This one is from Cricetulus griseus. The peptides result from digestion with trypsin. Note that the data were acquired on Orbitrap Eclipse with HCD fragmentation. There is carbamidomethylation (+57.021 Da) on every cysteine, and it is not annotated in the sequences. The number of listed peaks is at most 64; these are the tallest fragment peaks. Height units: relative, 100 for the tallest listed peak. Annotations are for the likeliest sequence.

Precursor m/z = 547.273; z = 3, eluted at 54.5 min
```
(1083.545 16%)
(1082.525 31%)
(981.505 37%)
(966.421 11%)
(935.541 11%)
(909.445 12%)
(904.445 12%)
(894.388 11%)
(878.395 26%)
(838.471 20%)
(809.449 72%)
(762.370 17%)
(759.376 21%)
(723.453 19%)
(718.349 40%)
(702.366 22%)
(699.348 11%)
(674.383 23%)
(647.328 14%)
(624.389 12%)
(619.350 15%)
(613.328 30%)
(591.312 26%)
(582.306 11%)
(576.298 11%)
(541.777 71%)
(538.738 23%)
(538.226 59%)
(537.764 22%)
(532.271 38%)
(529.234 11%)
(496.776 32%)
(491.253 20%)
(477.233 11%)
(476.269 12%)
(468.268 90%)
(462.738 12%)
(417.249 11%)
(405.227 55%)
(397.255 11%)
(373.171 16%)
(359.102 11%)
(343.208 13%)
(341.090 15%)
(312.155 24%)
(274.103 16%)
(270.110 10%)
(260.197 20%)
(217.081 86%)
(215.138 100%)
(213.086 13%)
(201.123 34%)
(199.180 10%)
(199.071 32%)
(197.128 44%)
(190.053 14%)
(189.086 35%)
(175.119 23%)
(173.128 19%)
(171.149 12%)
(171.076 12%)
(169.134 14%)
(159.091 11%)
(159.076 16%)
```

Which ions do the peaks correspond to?
215.138 -> a2, 260.197 -> y2, 270.110 -> int(GDP), 274.103 -> int(TGD), 312.155 -> b3-H2O, 373.171 -> int(VTGD), 405.227 -> y7++, 462.738 -> y8++, 476.269 -> y4, 491.253 -> y9++, 541.777 -> y10++, 582.306 -> y11-H2O++, 591.312 -> y11++, 613.328 -> y5, 699.348 -> y13++, 809.449 -> y7, 981.505 -> y9

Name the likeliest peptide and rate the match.
EISEVTGDPVHESIK
ID confidence: 99%
Lower-ranked matches: none close

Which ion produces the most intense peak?
m/z 215.138 represents a2, namely the first 2 residues (EI), charge 1+, minus CO.

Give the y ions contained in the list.
y2, y4, y5, y7, y8, y9, y10, y11 and y13.

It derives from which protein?
Malonyl-CoA decarboxylase, mitochondrial (Mlycd, A0A3L7HTW1), residues 361 to 375 (other genes whose proteins hold it: 1).

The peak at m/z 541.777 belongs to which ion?
The annotation at m/z 541.777 is y10++, which stands for the last 10 residues (TGDPVHESIK), charge 2+.